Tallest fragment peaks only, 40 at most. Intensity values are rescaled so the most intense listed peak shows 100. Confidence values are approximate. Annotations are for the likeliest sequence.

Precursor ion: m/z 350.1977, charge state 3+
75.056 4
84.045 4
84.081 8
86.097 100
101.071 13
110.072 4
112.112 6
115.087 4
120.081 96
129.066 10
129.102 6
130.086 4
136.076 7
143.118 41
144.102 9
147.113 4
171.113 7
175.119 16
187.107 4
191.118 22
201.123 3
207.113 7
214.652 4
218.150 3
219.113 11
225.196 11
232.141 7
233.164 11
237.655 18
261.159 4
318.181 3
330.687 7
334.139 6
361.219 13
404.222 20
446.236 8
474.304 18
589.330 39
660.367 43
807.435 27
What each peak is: 175.119 (y1 +R), 361.219 (y2 +K(cm)), 474.304 (y3 +L), 237.655 (y3^2), 589.330 (y4 +D), 660.367 (y5 +A), 330.687 (y5^2), 807.435 (y6 +F), 404.222 (y6^2), 129.066 (b2 +AG), 101.071 (a2), 143.118 (internal-GI-CO), 171.113 (internal-GI), 191.118 (internal-FA-CO), 219.113 (internal-FA), 233.164 (internal-IF-CO), 261.159 (internal-IF), 318.181 (internal-GIF), 334.139 (internal-FAD), 86.097 (imm(L/I)), 120.081 (imm(F))
ID: AGIFADLK(cm)R
Est. probability: 75%
Measured neutral mass: 1047.571 Da

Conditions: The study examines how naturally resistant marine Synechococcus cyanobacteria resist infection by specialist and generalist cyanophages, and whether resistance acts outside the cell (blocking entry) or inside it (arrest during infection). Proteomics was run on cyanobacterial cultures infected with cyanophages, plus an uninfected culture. Conditions of this sample: organism: Synechococcus; treatment: cyanophage infection. Digestion of the proteins employed trypsin. Mass spectrometer Q Exactive, fragmentation HCD.